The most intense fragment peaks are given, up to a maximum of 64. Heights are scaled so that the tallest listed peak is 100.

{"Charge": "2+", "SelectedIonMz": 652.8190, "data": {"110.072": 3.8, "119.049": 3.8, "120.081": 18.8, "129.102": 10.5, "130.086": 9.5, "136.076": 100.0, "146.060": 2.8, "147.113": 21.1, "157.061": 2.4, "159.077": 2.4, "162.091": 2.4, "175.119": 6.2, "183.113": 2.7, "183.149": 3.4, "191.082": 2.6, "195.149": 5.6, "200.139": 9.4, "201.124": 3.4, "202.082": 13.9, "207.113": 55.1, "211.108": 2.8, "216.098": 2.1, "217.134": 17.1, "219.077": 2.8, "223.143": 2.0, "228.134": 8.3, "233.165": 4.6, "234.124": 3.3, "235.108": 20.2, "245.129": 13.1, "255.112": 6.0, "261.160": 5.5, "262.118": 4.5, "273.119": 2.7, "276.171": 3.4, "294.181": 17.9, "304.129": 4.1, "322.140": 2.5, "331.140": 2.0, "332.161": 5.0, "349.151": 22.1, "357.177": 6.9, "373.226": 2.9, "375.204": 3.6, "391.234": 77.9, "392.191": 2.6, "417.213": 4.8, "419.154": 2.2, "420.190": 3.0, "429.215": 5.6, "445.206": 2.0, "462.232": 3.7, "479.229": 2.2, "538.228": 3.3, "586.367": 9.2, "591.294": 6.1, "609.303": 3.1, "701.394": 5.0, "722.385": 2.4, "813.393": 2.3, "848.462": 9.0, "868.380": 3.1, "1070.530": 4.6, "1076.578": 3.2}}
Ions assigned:
* 147.11 = y1 +K
* 294.18 = y2 +F
* 391.23 = y3 +P
* 609.30 = y4 +W[+31.9898]
* 722.39 = y5 +L
* 1070.53 = y8 +SNF
* 235.11 = b2 +YA
* 322.14 = b3 +S
* 129.10 = y1-H2O
* 130.09 = y1-NH3
* 276.17 = y2-H2O
* 373.23 = y3-H2O
* 591.29 = y4-H2O
* 304.13 = b3-H2O
* 419.15 = b4-NH3
* 207.11 = a2
* 159.08 = int(AS)
* 202.08 = int(SN)
* 217.13 = int(PF-CO)
* 233.17 = int(FL-CO)
* 234.12 = int(NF-CO)
* 245.13 = int(PF)
* 261.16 = int(FL)
* 262.12 = int(NF)
* 273.12 = int(ASN)
* 331.14 = int(SNF-H2O)
* 332.16 = int(LW[+31.9898])
* 349.15 = int(SNF)
* 375.20 = int(NFL)
* 420.19 = int(ASNF)
* 429.22 = int(LW[+31.9898]P)
* 462.23 = int(SNFL)
* 479.23 = int(FLW[+31.9898])
* 120.08 = imm F
* 136.08 = imm Y
Assignment: YASNFLW[+31.9898]PFK [90%]
Elemental formula: C65H85N13O16
Monoisotopic mass: 1303.6237 Da
Explained intensity: 79%
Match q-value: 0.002
Observed mass: 1303.623 Da

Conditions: Species listed for the study: Spodoptera frugiperda and Trichoplusia ni. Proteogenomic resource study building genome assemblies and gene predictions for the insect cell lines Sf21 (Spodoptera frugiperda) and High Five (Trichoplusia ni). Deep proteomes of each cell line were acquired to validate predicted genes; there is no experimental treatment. Sample details: strain: Sf21; material: cells; extract: tryptic peptides, high pH reversed-phase prefractionated; method: MaxQuant Andromeda peak list, HCD FTMS. Digestion of the proteins employed trypsin. These are deconvoluted peaks, so an ion of higher charge, the precursor included, can appear at its 1+ m/z.